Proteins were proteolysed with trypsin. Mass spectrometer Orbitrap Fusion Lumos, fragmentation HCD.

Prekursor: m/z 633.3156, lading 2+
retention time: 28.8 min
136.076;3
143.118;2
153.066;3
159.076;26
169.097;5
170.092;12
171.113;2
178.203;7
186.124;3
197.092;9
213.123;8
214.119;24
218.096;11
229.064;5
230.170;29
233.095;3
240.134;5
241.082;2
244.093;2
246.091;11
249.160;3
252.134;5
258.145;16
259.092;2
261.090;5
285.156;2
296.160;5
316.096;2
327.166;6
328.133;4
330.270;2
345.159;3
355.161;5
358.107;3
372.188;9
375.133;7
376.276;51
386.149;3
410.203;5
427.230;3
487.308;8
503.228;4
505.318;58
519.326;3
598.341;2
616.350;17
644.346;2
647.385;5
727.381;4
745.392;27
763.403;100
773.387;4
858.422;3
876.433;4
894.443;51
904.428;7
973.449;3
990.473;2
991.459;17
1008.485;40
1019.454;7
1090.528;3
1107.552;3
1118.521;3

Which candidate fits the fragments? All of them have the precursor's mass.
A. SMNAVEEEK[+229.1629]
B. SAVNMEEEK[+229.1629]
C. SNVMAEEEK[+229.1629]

B
How many b and y ions does each candidate match? 4 for A, 10 for B and 4 for C.

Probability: 0.99
Labelled peaks: int(AV-CO) (143.118); b2 (159.076); int(AV) (171.113); int(VN-CO) (186.124); int(VN) (214.119); int(NM-CO) (218.096); intact tag (230.170); int(ME-CO) (233.095); b3-H2O (240.134); int(EE-H2O) (241.082); int(NM) (246.091); b3 (258.145); int(EE) (259.092); int(ME) (261.090); int(AVN) (285.156); int(VNM) (345.159); b4-NH3 (355.161); b4 (372.188); int(NME) (375.133); y1 (376.276); y2-H2O (487.308); b5 (503.228); y2 (505.318); y3-H2O (616.350); y4-H2O (745.392); y4 (763.403); y5-H2O (876.433); y5 (894.443); y6-H2O (990.473); y6-NH3 (991.459); y6 (1008.485); y7-NH3 (1090.528); y7 (1107.552)